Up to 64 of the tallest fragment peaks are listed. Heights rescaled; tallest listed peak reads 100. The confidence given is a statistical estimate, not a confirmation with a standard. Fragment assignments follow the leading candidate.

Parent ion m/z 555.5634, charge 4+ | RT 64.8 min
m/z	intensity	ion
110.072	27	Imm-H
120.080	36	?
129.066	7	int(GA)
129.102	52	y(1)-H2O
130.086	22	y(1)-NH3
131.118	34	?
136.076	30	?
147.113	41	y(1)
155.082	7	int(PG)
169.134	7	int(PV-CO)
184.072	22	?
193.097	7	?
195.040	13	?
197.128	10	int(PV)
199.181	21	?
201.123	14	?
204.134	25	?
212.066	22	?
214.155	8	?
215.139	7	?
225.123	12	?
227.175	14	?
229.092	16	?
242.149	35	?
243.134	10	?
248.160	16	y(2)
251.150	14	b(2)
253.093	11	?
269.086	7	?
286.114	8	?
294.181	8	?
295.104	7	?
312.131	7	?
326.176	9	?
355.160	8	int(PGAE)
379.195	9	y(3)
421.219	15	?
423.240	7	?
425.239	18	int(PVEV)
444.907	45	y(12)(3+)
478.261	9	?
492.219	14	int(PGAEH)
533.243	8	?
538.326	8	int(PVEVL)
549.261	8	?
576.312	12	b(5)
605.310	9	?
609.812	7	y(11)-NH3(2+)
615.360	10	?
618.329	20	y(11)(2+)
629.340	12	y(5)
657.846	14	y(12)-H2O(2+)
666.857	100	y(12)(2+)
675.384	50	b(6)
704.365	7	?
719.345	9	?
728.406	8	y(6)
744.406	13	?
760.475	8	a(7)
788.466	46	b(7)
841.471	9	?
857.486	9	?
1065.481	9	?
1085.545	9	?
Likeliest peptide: IHPVEVLVPGAEHIVHLMTK
Confidence: confident, 99%
Other contenders: nothing close
Modified residues: none | Formula: C102H167N27O26S | Share of listed intensity explained: 53% | From protein: Neural cell adhesion molecule L1-like protein (Chl1, P70232) | Residues the ladder does not order: I1-H2, P3-E5, G10-I14, H16-L17

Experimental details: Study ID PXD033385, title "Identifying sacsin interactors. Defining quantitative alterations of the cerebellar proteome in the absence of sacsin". The study's record names Homo sapiens and Mus musculus. Conditions of this sample: strain: C57BL/6; material: cerebellum; genotype: Sacs knockout; extract: whole tissue lysate (8 M urea); method: Orbitrap Exploris 480. Protein cleavage by trypsin. Ion dissociation was performed by HCD.